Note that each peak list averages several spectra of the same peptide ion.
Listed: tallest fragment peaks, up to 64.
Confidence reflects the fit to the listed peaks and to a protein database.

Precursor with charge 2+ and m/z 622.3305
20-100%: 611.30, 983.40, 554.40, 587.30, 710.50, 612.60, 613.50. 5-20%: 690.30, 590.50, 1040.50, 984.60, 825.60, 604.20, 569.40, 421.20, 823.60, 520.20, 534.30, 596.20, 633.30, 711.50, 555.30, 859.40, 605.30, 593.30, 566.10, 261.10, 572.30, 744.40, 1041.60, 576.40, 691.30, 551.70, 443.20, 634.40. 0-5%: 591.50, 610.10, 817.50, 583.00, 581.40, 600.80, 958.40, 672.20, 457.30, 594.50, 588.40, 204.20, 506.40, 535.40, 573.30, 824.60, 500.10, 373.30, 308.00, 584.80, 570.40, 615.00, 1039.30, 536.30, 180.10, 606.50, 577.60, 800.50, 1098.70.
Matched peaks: 204.20 y2 | 261.10 b2 | 421.20 b3 | 457.30 y5 | 506.40 a4 | 534.30 b4 | 535.40 b4 M+1 | 554.40 y6 | 555.30 y6 M+1 | 611.30 y7 | 633.30 b5 | 634.40 b5 M+1 | 672.20 b6-H2O | 690.30 b6 | 691.30 b6 M+1 | 710.50 y8 | 711.50 y8 M+1 | 823.60 y9 | 824.60 y9 M+1 | 983.40 y10 | 984.60 y10 M+1 | 1040.50 b10 | 1041.60 b10 M+1
Candidate: IM(+15.99)C(+57.02)LVGPPGVGK
Chance of being right: 0.99
Calculated mass: 1242.6465 Da
Explained intensity: 54%
Cleavages seen: 7 of 11
Stretches of unproven order: I1-M2, P8-V10, G11-K12

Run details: Sample origin: Schizosaccharomyces pombe. Precursors were fragmented using CID. Low-resolution MS/MS; allow 0.5 m/z on fragment masses.